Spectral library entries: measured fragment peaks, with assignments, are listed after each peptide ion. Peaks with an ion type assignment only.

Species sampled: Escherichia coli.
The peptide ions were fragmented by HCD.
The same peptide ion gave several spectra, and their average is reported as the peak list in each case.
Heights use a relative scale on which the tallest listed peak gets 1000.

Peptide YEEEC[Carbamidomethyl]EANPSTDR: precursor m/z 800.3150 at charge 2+
112.09; 36 immonium R-17 | 133.04; 40 immonium C(cam) | 136.08; 555 immonium Y | 175.12; 294 y1 |
231.10; 29 internal EE-28 | 241.08; 81 internal EE-18 | 259.09; 160 internal EE | 265.12; 541 a2 |
290.15; 57 y2 | 293.11; 549 b2 | 361.12; 58 internal C[Carbamidomethyl]EA | 370.13; 41 internal EEE-18 |
388.14; 37 internal EEE | 391.19; 66 y3 | 422.16; 206 b3 | 478.23; 47 y4 |
551.20; 71 b4 | 575.28; 1000 y5 | 689.32; 410 y6 | 760.36; 472 y7 |
871.39; 28 y8-18 | 889.40; 325 y8 | 1049.43; 575 y9 | 1160.46; 41 y10-18 |
1178.47; 336 y10 | 1289.50; 74 y11-18 | 1307.52; 443 y11 | 1436.55; 39 y12
Reliability: 99%

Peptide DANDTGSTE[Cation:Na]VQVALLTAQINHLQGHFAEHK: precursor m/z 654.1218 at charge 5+
101.07; 331 immonium Q | 102.06; 59 immonium E | 110.07; 1000 immonium H | 120.08; 243 immonium F |
129.10; 387 y1-18 | 130.09; 144 y1-17 | 143.12; 102 internal VA-28 | 145.10; 139 internal TA-28 |
147.11; 227 y1 | 157.13; 242 internal AL-28 | 159.08; 403 a2 | 171.11; 130 internal VA |
173.09; 124 internal TA | 185.13; 187 internal AL | 187.07; 203 b2 | 187.14; 130 internal LT-28 |
197.13; 93 internal LT-18 | 199.18; 327 internal LL-28 | 200.10; 119 internal AQ | 215.14; 147 internal LT |
227.18; 143 internal LL | 251.15; 72 internal HL | 252.11; 146 internal NH | 266.16; 302 y2-18 |
267.11; 107 internal EH | 284.17; 350 y2 | 284.20; 83 internal VAL | 301.15; 140 internal TAQ |
395.20; 73 y3-18 | 413.22; 71 y3 | 466.24; 74 y4-18 | 484.25; 171 y4 |
602.31; 112 y10^2 | 613.32; 74 y5-18 | 631.32; 172 y5 | 632.33; 74 y5 iso1 |
659.33; 126 y11^2 | 707.36; 51 y12-17^2 | 715.86; 107 y12^2 | 716.37; 117 y12^2 iso1 |
768.38; 69 y6 | 770.89; 62 y13-18^2 | 771.38; 136 y13-17^2 | 779.90; 81 y13^2 |
807.40; 119 y7-18 | 815.42; 148 y14^2 | 825.40; 172 y7 | 826.42; 72 y7 iso1 |
856.94; 61 y15-18^2 | 857.44; 156 y15-17^2 | 865.94; 219 y15^2 | 866.44; 274 y15^2 iso1 |
913.32; 107 b9 | 913.98; 61 y16-17^2 | 922.48; 123 y16^2 | 928.46; 64 b26^3 |
936.45; 89 y8-17 | 953.46; 113 y8 | 1066.55; 133 y9 | 1140.45; 50 b11 |
1203.61; 68 y10 | 1317.66; 88 y11
Reliability: 99%

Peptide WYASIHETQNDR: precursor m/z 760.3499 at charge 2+
110.07; 330 immonium H | 136.08; 64 immonium Y | 159.09; 445 immonium W | 175.12; 540 y1 |
235.11; 42 internal YA | 251.15; 74 internal IH | 267.11; 57 internal HE | 322.15; 875 a2 |
350.15; 449 b2 | 404.19; 57 y3 | 409.22; 24 internal ASIH | 421.19; 221 b3 |
450.20; 151 y7^2 | 490.21; 178 b4-18 | 508.22; 91 b4 | 532.25; 112 y4 |
550.26; 72 y9^2 | 585.78; 160 y10^2 | 603.29; 42 b5-18 | 633.29; 400 y5 |
667.31; 91 y11^2 | 751.84; 213 precursor-17^2 | 758.36; 54 b6 | 762.34; 520 y6 |
882.37; 56 y7-17 | 899.40; 1000 y7 | 1012.48; 225 y8 | 1099.51; 373 y9 |
1170.55; 555 y10 | 1333.61; 104 y11
Reliability: 99%